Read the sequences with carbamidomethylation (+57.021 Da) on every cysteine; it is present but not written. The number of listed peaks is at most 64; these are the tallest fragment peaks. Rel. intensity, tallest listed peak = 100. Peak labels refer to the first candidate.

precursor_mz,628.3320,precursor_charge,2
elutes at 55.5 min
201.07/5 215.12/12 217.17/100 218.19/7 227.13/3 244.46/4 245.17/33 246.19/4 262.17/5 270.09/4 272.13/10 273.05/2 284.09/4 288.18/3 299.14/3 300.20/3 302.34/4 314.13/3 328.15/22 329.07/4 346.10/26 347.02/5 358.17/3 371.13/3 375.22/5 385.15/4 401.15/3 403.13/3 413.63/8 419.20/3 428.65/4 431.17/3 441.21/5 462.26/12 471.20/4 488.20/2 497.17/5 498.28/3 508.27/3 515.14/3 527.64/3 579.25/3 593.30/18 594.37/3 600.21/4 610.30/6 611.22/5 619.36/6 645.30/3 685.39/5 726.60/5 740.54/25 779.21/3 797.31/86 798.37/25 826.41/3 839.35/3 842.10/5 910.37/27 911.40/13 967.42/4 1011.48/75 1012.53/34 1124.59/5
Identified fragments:
262.17	y2
375.22	y3
462.26	y4
593.30	y5
740.54	y6
797.31	y7
910.37	y8
1011.48	y9
1124.59	y10
245.17	b2
346.10	b3
358.17	y3-NH3
227.13	b2-H2O
328.15	b3-H2O
441.21	b4-H2O
645.30	b6-H2O
217.17	a2
431.17	a4
619.36	precursor-H2O++
594.37	y5 M+1
798.37	y7 M+1
911.40	y8 M+1
1012.53	y9 M+1
Best hit: MITLGFMSLSR, confident, 99%
Elemental formula: C55H94N14O15S2
Explained intensity: 76%
Bond coverage: 9 of 10
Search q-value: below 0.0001
Source protein: Endospore coat-associated protein YheC (yheC, O07544)
Protein's organism: Bacillus subtilis
Observed mass: 1254.649 Da

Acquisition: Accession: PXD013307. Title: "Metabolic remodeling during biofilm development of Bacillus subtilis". The analysed material came from Bacillus subtilis subsp. subtilis NCIB 3610 = ATCC 6051 = DSM 10. Sample conditions: strain: NCIB 3610; material: pellicle biofilm cells; time: 32 h. The proteins had been digested by trypsin. Fragmentation type: HCD. Fragment masses are of low resolution, good to about 0.5 m/z.